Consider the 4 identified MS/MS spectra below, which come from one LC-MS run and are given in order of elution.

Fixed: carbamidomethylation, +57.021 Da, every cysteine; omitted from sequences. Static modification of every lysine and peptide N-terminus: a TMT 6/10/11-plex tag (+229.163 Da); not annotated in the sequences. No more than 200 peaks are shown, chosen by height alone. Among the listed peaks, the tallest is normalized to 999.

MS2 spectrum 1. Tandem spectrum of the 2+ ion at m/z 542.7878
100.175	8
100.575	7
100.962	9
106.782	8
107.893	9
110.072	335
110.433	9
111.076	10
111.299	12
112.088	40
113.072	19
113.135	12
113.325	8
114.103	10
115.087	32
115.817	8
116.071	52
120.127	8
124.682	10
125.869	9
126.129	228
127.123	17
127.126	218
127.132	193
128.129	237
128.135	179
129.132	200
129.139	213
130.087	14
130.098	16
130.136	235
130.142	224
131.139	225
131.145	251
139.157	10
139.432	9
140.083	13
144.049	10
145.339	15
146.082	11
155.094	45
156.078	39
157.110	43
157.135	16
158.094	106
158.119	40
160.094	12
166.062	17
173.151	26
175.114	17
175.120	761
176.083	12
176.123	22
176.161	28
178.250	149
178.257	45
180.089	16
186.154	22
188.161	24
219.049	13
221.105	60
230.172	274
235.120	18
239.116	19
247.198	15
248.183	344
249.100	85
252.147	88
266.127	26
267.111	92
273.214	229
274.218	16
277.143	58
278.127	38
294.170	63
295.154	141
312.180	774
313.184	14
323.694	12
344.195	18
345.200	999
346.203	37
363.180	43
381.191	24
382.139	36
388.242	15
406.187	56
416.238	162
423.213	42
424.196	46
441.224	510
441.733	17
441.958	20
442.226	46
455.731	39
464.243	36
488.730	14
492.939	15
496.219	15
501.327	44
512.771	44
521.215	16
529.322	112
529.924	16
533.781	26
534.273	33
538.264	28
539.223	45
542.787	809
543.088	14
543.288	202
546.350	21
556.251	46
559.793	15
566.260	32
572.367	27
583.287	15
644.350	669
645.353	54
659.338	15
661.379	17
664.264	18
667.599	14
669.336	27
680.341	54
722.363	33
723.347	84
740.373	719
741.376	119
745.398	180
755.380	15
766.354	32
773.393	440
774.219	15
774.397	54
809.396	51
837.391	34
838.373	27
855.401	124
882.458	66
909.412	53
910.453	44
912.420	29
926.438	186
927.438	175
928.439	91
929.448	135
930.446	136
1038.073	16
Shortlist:
- N[+0.9840]AIDEHR (99%)
Calculated monoisotopic mass: 1083.5512 Da
Fragment annotation: 110.072: imm. H | 111.076: imm. H iso1 | 112.088: imm. R-NH3 | 126.129: tag reporter | 127.123: tag reporter | 127.126: tag reporter | 127.132: tag reporter | 128.129: tag reporter | 128.135: tag reporter | 129.132: tag reporter | 129.139: tag reporter | 130.136: tag reporter | 130.142: tag reporter | 131.139: tag reporter | 131.145: tag reporter | 157.110: y1-H2O | 158.094: y1-NH3 | 175.120: y1 | 176.123: y1 iso1 | 230.172: whole tag | 239.116: internal EH-CO | 249.100: internal EH-H2O | 267.111: internal EH | 294.170: y2-H2O | 295.154: y2-NH3 | 312.180: y2 | 313.184: y2 iso1 | 345.200: b1 | 346.203: b1 iso1 | 382.139: internal DEH | 388.242: a2 | 416.238: b2 | 423.213: y3-H2O | 424.196: y3-NH3 | 441.224: y3 | 442.226: y3 iso1 | 455.731: b6^2+ | 501.327: a3 | 529.322: b3 | 533.781: precursor-H2O^2+ | 534.273: precursor-NH3^2+ | 539.223: y4-NH3 | 542.787: precursor^2+ | 543.288: precursor^2+ iso1 | 556.251: y4 | 644.350: b4 | 645.353: b4 iso1 | 669.336: y5 | 722.363: y6-H2O | 723.347: y6-NH3 | 740.373: y6 | 741.376: y6 iso1 | 745.398: a5 | 755.380: b5-H2O | 773.393: b5 | 774.397: b5 iso1 | 882.458: a6 | 910.453: b6

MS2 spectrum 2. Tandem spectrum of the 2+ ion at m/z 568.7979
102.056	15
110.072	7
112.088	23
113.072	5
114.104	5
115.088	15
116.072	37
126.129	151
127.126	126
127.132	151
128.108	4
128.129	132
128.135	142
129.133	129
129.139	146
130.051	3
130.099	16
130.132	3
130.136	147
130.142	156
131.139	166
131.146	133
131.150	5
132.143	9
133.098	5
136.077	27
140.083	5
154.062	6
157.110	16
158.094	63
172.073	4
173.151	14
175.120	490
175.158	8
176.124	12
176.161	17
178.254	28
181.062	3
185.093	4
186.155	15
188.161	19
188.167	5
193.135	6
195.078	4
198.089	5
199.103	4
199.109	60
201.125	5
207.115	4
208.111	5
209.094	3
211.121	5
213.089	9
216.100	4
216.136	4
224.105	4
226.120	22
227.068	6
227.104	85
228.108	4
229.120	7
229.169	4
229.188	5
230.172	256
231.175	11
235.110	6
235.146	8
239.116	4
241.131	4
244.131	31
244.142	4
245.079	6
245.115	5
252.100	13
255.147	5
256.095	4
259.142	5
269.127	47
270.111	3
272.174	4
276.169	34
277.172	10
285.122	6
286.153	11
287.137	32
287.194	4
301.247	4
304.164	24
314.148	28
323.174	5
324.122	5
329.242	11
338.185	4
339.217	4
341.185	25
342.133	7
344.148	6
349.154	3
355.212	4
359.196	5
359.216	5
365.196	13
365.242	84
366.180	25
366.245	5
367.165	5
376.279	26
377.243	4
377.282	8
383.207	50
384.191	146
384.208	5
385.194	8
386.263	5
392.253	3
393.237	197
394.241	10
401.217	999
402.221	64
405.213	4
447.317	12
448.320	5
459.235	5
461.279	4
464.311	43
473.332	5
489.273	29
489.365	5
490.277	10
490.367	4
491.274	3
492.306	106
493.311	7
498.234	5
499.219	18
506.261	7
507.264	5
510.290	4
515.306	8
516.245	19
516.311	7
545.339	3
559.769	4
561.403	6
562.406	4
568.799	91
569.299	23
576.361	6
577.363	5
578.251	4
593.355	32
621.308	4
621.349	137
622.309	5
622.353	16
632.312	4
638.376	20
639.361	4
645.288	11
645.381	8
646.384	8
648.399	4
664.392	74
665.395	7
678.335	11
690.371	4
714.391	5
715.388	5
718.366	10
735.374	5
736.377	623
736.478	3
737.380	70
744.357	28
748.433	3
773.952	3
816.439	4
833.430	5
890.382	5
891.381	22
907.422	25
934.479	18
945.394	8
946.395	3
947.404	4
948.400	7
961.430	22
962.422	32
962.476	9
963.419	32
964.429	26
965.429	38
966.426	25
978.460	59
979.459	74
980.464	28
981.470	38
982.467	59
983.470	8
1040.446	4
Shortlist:
- YVEDPER (99%)
Calculated monoisotopic mass: 1135.5712 Da
Peptide ends: one end was not made by the enzyme
Fragment annotation: 102.056: imm. E | 112.088: imm. R-NH3 | 126.129: tag reporter | 127.126: tag reporter | 127.132: tag reporter | 128.129: tag reporter | 128.135: tag reporter | 129.133: tag reporter | 129.139: tag reporter | 130.132: tag reporter | 130.136: tag reporter | 130.142: tag reporter | 131.139: tag reporter | 131.146: tag reporter | 131.150: tag reporter | 132.143: tag reporter iso1 | 136.077: imm. Y | 157.110: y1-H2O | 158.094: y1-NH3 | 175.120: y1 | 176.124: y1 iso1 | 185.093: internal DP-CO | 199.109: internal PE-CO | 201.125: internal VE-CO | 209.094: internal PE-H2O | 213.089: internal DP | 227.068: internal ED-H2O | 227.104: internal PE | 228.108: internal PE iso1 | 229.120: internal VE | 230.172: whole tag | 231.175: whole tag iso1 | 245.079: internal ED | 286.153: y2-H2O | 287.137: y2-NH3 | 304.164: y2 | 324.122: internal EDP-H2O | 342.133: internal EDP | 344.148: internal VED | 365.242: a1 | 366.245: a1 iso1 | 383.207: y3-H2O | 384.191: y3-NH3 | 384.208: y3-H2O iso1 | 385.194: y3-NH3 iso1 | 393.237: b1 | 394.241: b1 iso1 | 401.217: y3 | 402.221: y3 iso1 | 464.311: a2 | 492.306: b2 | 493.311: b2 iso1 | 498.234: y4-H2O | 499.219: y4-NH3 | 516.245: y4 | 568.799: precursor^2+ | 569.299: precursor^2+ iso1 | 593.355: a3 | 621.349: b3 | 622.353: b3 iso1 | 645.288: y5 | 718.366: b4-H2O | 736.377: b4 | 737.380: b4 iso1 | 744.357: y6 | 833.430: b5 | 934.479: a6 | 962.476: b6

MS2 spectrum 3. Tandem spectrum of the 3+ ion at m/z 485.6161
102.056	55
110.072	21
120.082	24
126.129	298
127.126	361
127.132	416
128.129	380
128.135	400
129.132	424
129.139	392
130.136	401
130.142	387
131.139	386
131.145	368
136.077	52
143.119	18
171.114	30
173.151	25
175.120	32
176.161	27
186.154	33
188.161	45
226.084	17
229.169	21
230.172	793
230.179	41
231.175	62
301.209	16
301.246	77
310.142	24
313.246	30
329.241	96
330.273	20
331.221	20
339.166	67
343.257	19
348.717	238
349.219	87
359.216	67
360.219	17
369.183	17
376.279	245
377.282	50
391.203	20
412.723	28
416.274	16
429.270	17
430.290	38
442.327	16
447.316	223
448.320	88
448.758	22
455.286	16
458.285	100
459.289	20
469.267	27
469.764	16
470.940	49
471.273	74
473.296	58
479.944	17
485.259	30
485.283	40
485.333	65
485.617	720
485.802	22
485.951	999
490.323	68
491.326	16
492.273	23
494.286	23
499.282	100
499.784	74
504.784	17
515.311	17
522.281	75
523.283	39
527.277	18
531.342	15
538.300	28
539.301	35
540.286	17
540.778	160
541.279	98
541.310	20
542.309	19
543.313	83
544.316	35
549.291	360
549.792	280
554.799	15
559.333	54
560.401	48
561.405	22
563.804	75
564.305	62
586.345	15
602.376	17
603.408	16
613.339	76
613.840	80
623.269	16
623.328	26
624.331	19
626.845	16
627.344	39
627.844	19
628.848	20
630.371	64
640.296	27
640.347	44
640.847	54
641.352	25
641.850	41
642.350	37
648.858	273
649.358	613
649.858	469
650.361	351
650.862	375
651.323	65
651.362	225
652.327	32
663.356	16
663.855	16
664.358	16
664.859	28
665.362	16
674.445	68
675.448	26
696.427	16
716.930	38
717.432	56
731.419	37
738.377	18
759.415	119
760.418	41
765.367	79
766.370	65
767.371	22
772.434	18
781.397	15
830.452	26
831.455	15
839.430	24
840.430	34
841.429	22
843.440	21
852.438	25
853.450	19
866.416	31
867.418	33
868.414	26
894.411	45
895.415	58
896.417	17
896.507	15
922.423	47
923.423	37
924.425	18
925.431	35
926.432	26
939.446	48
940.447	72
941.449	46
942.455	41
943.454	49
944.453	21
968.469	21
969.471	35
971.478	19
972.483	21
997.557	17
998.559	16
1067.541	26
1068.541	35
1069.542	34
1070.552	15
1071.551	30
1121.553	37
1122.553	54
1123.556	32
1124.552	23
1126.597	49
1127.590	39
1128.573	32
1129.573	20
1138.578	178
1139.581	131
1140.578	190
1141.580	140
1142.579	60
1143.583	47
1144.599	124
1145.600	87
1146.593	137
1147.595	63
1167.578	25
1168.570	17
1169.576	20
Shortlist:
- VETAEAINK with a sodium ion in place of a proton (+21.982 Da); the site is not settled (90%)
Fragment annotation: 102.056: imm. E | 126.129: tag reporter | 127.126: tag reporter | 127.132: tag reporter | 128.129: tag reporter | 128.135: tag reporter | 129.132: tag reporter | 129.139: tag reporter | 130.136: tag reporter | 130.142: tag reporter | 131.139: tag reporter | 131.145: tag reporter | 230.172: whole tag | 231.175: whole tag iso1 | 301.246: a1 | 329.241: b1 | 376.279: y1 | 377.282: y1 iso1 | 430.290: a2 | 448.758: y6^2+ | 458.285: b2 | 459.289: b2 iso1 | 473.296: y2-NH3 | 479.944: precursor-NH3^3+ | 485.617: precursor^3+ | 485.951: precursor^3+ iso1 | 490.323: y2 | 491.326: y2 iso1 | 499.282: y7^2+ | 499.784: y7^2+ iso1 | 531.342: a3 | 554.799: y8-H2O^2+ | 559.333: b3 | 563.804: y8^2+ | 564.305: y8^2+ iso1 | 602.376: a4 | 603.408: y3 | 630.371: b4 | 674.445: y4 | 675.448: y4 iso1 | 781.397: b5 | 852.438: b6 | 896.507: y6 | 997.557: y7 | 998.559: y7 iso1 | 1126.597: y8

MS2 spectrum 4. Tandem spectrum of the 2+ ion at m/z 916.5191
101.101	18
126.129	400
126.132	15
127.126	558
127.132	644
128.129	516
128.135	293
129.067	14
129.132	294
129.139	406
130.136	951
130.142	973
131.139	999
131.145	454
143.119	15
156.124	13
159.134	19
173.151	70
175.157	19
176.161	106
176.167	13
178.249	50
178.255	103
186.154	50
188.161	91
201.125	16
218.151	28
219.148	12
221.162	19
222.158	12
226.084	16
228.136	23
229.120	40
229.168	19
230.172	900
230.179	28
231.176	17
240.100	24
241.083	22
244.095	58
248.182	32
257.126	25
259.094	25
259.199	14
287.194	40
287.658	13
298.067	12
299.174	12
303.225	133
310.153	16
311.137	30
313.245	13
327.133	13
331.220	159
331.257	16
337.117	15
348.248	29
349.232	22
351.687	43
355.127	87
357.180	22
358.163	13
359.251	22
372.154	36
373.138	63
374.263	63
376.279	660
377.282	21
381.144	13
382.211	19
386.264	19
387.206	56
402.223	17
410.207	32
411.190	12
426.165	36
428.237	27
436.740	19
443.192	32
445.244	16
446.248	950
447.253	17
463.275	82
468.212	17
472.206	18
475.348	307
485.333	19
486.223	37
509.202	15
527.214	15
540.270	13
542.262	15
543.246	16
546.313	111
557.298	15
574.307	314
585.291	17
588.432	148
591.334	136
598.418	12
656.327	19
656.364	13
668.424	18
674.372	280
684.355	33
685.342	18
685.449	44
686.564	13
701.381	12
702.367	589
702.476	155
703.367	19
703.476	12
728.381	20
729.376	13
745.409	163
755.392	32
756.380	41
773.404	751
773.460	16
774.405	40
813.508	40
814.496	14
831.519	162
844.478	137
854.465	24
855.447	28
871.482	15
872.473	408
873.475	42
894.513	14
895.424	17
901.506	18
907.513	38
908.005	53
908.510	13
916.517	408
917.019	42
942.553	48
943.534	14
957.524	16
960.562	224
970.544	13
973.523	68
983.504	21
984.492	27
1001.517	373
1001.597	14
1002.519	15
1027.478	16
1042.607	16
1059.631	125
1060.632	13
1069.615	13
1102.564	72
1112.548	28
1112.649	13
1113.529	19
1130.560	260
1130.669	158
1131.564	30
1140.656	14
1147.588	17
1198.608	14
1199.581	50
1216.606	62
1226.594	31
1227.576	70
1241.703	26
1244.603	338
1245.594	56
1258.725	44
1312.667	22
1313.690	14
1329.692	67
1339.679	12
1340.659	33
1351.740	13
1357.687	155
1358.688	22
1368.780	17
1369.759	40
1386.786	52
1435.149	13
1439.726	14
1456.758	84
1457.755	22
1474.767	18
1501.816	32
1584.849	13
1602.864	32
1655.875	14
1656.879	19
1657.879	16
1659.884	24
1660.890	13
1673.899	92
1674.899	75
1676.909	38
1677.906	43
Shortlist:
- TDQQAVEENLVK (99%)
Calculated monoisotopic mass: 1831.0093 Da
Peptide ends: one end was not made by the enzyme
Fragment annotation: 126.129: tag reporter | 126.132: tag reporter | 127.126: tag reporter | 127.132: tag reporter | 128.129: tag reporter | 128.135: tag reporter | 129.132: tag reporter | 129.139: tag reporter | 130.136: tag reporter | 130.142: tag reporter | 131.139: tag reporter | 131.145: tag reporter | 201.125: internal VE-CO | 228.136: internal NL | 229.120: internal VE | 230.172: whole tag | 231.176: whole tag iso1 | 241.083: internal EE-H2O | 244.095: internal DQ | 257.126: internal QQ | 259.094: internal EE | 299.174: internal QAV | 303.225: a1 | 331.220: b1 | 355.127: internal EEN-H2O | 357.180: internal ENL | 358.163: internal VEE | 359.251: y1-NH3 | 372.154: internal DQQ | 373.138: internal EEN | 376.279: y1 | 377.282: y1 iso1 | 428.237: b2-H2O | 443.192: internal DQQA | 446.248: b2 | 447.253: b2 iso1 | 472.206: internal VEEN | 475.348: y2 | 486.223: internal EENL | 546.313: a3 | 574.307: b3 | 588.432: y3 | 674.372: a4 | 684.355: b4-H2O | 685.342: b4-NH3 | 685.449: y4-NH3 | 702.367: b4 | 702.476: y4 | 703.367: b4 iso1 | 703.476: y4 iso1 | 745.409: a5 | 755.392: b5-H2O | 756.380: b5-NH3 | 773.404: b5 | 774.405: b5 iso1 | 813.508: y5-H2O | 814.496: y5-NH3 | 831.519: y5 | 844.478: a6 | 854.465: b6-H2O | 855.447: b6-NH3 | 872.473: b6 | 873.475: b6 iso1 | 907.513: precursor-H2O^2+ | 908.005: precursor-NH3^2+ | 908.510: precursor-NH3^2+ iso1 | 916.517: precursor^2+ | 917.019: precursor^2+ iso1 | 942.553: y6-H2O | 943.534: y6-NH3 | 960.562: y6 | 973.523: a7 | 983.504: b7-H2O | 984.492: b7-NH3 | 1001.517: b7 | 1002.519: b7 iso1 | 1042.607: y7-NH3 | 1059.631: y7 | 1060.632: y7 iso1 | 1102.564: a8 | 1112.548: b8-H2O | 1112.649: y8-H2O | 1113.529: b8-NH3 | 1130.560: b8 | 1130.669: y8 | 1131.564: b8 iso1 | 1216.606: a9 | 1226.594: b9-H2O | 1227.576: b9-NH3 | 1241.703: y9-NH3 | 1244.603: b9 | 1258.725: y9 | 1329.692: a10 | 1339.679: b10-H2O | 1340.659: b10-NH3 | 1357.687: b10 | 1358.688: b10 iso1 | 1368.780: y10-H2O | 1369.759: y10-NH3 | 1386.786: y10 | 1439.726: b11-NH3 | 1456.758: b11 | 1457.755: b11 iso1 | 1501.816: y11

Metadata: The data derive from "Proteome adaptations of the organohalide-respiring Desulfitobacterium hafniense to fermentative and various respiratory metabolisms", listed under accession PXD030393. The sample analysed here came from Desulfitobacterium hafniense DCB-2. Recorded for this sample: strain: DCB-2; material: cells; extract: OFF-Gel peptide fraction; fraction: 01. The proteins underwent trypsin digestion. Measured on Orbitrap Fusion Lumos (HCD).